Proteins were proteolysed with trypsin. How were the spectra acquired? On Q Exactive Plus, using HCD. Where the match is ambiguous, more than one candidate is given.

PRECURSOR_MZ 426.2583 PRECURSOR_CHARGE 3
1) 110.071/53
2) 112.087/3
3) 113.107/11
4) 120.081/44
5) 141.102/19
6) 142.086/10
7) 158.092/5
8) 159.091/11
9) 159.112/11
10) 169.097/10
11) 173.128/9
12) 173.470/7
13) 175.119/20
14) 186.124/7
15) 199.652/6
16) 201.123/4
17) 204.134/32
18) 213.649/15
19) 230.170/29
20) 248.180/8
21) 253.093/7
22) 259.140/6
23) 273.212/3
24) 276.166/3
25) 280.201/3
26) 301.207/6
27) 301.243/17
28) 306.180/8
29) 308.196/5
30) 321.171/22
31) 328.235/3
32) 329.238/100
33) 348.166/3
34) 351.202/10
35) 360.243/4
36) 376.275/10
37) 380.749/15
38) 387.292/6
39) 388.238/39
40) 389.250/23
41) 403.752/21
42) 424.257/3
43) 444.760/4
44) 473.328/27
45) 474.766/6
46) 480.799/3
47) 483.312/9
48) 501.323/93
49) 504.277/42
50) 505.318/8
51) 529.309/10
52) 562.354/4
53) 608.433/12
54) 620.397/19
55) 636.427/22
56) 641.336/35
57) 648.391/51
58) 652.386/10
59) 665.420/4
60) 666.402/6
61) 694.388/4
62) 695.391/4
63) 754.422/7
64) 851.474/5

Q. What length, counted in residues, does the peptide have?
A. 9 residues in total.

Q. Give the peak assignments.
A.
175.119	y1 +R
276.166	y2 +T
389.250	y3 +L
504.277	y4 +D
641.336	y5 +H
321.171	y5^2
754.422	y6 +L
851.474	y7 +P
474.766	y8^2 +P
329.238	b1 +[+229.1629]-V
636.427	b4 +PPL
444.760	b6^2 +HD
158.092	y1-NH3
259.140	y2-NH3
186.124	y3-H2O^2
301.243	a1
608.433	a4
308.196	internal-PPL
110.071	imm(H)
112.087	imm(R-NH3)
230.170	intact tag

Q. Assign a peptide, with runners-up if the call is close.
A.
#1 [+229.1629]-VPPLHDLTR (high)

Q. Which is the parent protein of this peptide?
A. Acetyltransferase-like protein (CTHT_0045110, G0S9A3, Chaetomium thermophilum), residues 359 to 367.

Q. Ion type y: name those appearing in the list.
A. y1, y2, y3, y4, y5, y6, y7 and y8.